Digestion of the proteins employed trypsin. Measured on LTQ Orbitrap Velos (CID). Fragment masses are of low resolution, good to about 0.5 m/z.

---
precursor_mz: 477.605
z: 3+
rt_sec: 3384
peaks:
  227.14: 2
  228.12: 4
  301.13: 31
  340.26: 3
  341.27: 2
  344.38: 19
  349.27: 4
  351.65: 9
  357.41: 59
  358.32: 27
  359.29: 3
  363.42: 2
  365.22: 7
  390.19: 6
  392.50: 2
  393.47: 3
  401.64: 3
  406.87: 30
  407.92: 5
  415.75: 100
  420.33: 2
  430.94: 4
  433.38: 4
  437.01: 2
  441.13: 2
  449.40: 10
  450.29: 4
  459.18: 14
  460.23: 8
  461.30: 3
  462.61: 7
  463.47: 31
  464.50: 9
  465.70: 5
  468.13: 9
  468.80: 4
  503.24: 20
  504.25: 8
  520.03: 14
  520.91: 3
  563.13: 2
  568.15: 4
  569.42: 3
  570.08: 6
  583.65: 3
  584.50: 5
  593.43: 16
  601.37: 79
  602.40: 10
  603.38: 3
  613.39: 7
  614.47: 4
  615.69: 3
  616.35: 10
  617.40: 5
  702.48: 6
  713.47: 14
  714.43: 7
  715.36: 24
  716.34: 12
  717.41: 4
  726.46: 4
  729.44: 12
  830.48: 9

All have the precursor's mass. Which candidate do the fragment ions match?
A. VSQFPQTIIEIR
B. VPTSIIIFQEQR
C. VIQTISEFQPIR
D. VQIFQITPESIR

D fits best. Matched b and y ions per candidate: 2 for A, 1 for B, 1 for C and 11 for D.

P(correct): 0.99
Marked peaks:
228.12 b2
301.13 y5++
351.65 y6++
365.22 b6++
406.87 b7-H2O++
415.75 b7++
463.47 y8-H2O++
504.25 y4
520.03 b9-H2O++
593.43 y10-H2O++
601.37 y5
616.35 b5
617.40 b5 13C
702.48 y6
729.44 b6
830.48 b7